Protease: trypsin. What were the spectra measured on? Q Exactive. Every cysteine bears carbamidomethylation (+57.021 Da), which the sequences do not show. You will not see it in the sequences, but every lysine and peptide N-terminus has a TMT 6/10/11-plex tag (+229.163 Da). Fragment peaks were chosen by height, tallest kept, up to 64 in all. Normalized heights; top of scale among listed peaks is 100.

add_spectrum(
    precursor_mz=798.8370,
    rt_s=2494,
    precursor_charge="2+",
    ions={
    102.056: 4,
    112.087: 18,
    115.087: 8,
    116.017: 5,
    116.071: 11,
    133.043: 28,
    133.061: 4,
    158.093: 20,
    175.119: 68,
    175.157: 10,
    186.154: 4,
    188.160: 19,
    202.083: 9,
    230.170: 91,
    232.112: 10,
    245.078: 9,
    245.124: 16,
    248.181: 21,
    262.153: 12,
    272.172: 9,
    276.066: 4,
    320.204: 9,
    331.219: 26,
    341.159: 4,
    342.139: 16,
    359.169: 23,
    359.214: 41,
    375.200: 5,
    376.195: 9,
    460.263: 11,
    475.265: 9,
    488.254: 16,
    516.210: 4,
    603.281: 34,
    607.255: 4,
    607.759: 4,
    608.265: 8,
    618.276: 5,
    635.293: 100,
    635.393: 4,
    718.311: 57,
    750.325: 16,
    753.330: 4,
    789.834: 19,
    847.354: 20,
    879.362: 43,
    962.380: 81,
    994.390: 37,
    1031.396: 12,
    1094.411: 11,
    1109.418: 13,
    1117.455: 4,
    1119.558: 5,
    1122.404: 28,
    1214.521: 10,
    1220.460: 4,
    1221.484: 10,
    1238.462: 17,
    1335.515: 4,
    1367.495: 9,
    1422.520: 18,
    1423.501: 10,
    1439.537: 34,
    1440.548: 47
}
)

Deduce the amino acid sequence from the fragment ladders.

A neutral mass of 1595.659 Da follows from the precursor at m/z 798.8370 with charge 2+.

The y ladder begins at 19.018 (water plus a proton) and is read from the C-terminus:
y1 175.119: +156.101 = R
y2 262.153: +87.034 = S
y3 376.195: +114.042 = N
y4 475.265: +99.070 = V
y5 635.293: +160.028 = C(+57.02)
y6 750.325: +115.032 = D
y7 879.362: +129.037 = E
y8 994.390: +115.028 = D
y9 1109.418: +115.028 = D
y10 1238.462: +129.044 = E
From the final y ion to the full peptide (MH+): 358.20 = E with the terminal +229.16

Take a proton (1.007) as the start and read the b series from the N-terminus:
b1 359.214: +358.207 = E with the terminal +229.16
b2 488.254: +129.040 = E
b3 603.281: +115.027 = D
b4 718.311: +115.030 = D
b5 847.354: +129.043 = E
b6 962.380: +115.026 = D
b7 1122.404: +160.024 = C(+57.02)
b8 1221.484: +99.080 = V
b9 1335.515: +114.031 = N
Remaining mass between the last b ion and MH+ - H2O: 243.14 = a mass that would fit R + S

The peptide comes out as EEDDEDCVNSR, calculated mass 1595.657 Da.

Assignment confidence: 0.99
Labelled peaks: [(175.119, "y1"), (262.153, "y2"), (376.195, "y3"), (475.265, "y4"), (635.293, "y5"), (750.325, "y6"), (879.362, "y7"), (994.390, "y8"), (1109.418, "y9"), (1238.462, "y10"), (359.214, "b1"), (488.254, "b2"), (603.281, "b3"), (718.311, "b4"), (847.354, "b5"), (962.380, "b6"), (1122.404, "b7"), (1221.484, "b8"), (1335.515, "b9"), (158.093, "y1-NH3"), (245.124, "y2-NH3"), (359.169, "y3-NH3"), (618.276, "y5-NH3"), (1220.460, "y10-H2O"), (331.219, "a1"), (460.263, "a2"), (1094.411, "a7"), (789.834, "precursor-H2O^2+"), (202.083, "NS internal"), (245.078, "ED internal"), (276.066, "DC internal"), (102.056, "E immonium"), (112.087, "R-NH3 immonium"), (133.043, "C(cam) immonium"), (230.170, "tag ion")]